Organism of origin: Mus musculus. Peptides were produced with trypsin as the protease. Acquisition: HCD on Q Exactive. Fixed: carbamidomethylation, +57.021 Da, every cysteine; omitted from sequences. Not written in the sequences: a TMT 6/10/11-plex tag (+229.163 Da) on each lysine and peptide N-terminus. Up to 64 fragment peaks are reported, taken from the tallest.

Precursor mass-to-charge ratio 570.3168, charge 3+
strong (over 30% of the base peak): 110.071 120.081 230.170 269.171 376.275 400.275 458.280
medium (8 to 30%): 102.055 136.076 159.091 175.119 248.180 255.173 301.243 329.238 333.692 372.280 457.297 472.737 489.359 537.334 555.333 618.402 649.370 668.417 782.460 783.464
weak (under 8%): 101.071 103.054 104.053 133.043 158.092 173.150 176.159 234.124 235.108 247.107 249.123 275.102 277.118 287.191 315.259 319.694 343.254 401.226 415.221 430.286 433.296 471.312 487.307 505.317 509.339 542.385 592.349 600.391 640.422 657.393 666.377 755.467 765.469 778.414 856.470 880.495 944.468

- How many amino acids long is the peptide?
  The peptide is 10 residues long.

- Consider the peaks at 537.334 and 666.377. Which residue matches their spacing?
  The gap equals 129.043 and corresponds to glutamate (E), which has a residue mass of 129.043.

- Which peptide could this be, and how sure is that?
  1. GIHEYDFEIK: firm

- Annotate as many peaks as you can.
  Imm-E = 102.055 | Imm-H = 110.071 | Imm-F = 120.081 | Imm-Y = 136.076 | cleaved tag = 230.170 | int. FE-CO = 249.123 | b3++ = 269.171 | int. FE = 277.118 | b1 = 287.191 | b4++ = 333.692 | a2 = 372.280 | y1 = 376.275 | b2 = 400.275 | b5++ = 415.221 | b6++ = 472.737 | y2 = 489.359 | a3 = 509.339 | b3 = 537.334 | y3-H2O = 600.391 | y3 = 618.402 | b4 = 666.377 | y4 = 765.469 | y5 = 880.495 | b6 = 944.468

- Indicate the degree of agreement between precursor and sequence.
  Compared with the calculated m/z (570.3152), the error amounts to +2.8 ppm.

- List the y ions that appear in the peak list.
  y1, y2, y3, y4 and y5.

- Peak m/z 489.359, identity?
  It is y2 at m/z 489.359: the last 2 residues (IK), charge 1+.